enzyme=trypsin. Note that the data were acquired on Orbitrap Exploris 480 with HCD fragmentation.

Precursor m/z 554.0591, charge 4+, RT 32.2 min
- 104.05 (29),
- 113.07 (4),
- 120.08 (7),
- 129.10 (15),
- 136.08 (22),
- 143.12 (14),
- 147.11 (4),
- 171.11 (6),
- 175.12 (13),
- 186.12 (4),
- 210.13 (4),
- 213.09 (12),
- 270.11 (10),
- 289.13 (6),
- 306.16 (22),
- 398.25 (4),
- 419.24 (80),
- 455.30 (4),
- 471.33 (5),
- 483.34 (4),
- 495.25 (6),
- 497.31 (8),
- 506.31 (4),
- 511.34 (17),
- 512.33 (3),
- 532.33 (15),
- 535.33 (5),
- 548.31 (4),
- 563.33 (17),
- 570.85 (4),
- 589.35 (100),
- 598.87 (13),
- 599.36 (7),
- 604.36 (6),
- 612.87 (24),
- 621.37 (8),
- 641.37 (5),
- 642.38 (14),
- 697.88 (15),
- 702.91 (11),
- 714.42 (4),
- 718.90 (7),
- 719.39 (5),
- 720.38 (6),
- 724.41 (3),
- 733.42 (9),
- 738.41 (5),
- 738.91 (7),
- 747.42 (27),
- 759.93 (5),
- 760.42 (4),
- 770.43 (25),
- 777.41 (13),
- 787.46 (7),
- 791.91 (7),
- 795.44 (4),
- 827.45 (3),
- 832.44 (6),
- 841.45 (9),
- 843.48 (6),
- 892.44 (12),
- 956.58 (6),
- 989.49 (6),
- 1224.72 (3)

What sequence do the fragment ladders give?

The precursor ion at m/z 554.0591 carries charge 4+, so its neutral mass is 2212.207 Da.

y ladder, read from the C-terminal end, beginning with water plus a proton (19.018):
y1 175.12: +156.10 = R
y2 306.16: +131.04 = M
y3 419.24: +113.08 = L/I
y4 532.33: +113.09 = L/I
y5 589.35: +57.02 = G
y6 720.38: +131.03 = M
y7 777.41: +57.03 = G
y8 892.44: +115.03 = D
y9 989.49: +97.05 = P
Remainder from the last y ion to MH+: 1223.72 = a gap of unknown composition

The b series goes from the N-terminus, and its starting value is a proton (1.007):
b 398.25: +397.24 = a gap of unknown composition
b 511.34: +113.09 = L/I
b 642.38: +131.04 = M
b 770.43: +128.05 = Q
b 1224.72: +454.29 = a gap of unknown composition

Sequence with mass gaps: [397.24 Da]LMQ[454.29 Da]PDGMGLLMR. Leu and Ile weigh the same, so both are written L.

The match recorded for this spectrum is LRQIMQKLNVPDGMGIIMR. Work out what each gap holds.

The gap of 397.24 is LRQ, calculated 397.244.
The gap of 454.29 is KLNV, calculated 454.290.
Peptide mass: 2212.201 Da (calculated).

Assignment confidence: 99%
Peak identities: 104.05: imm M | 143.12: internal GI-CO | 171.11: internal GI | 175.12: y1 | 210.13: y3(2+) | 213.09: internal PD | 270.11: internal PDG | 289.13: y2-NH3 | 306.16: y2 | 398.25: b3 | 419.24: y3 | 455.30: internal KLNV | 483.34: a4 | 495.25: y9(2+) | 497.31: b8-H2O(2+) | 506.31: b8(2+) | 511.34: b4 | 532.33: y4 | 563.33: b9(2+) | 589.35: y5 | 604.36: b10-NH3(2+) | 612.87: b10(2+) | 642.38: b5 | 718.90: b12(2+) | 720.38: y6 | 738.41: b13-H2O(2+) | 738.91: b13-NH3(2+) | 747.42: b13(2+) | 770.43: b6 | 777.41: y7 | 832.44: b15-H2O(2+) | 841.45: b15(2+) | 892.44: y8 | 989.49: y9 | 1224.72: b10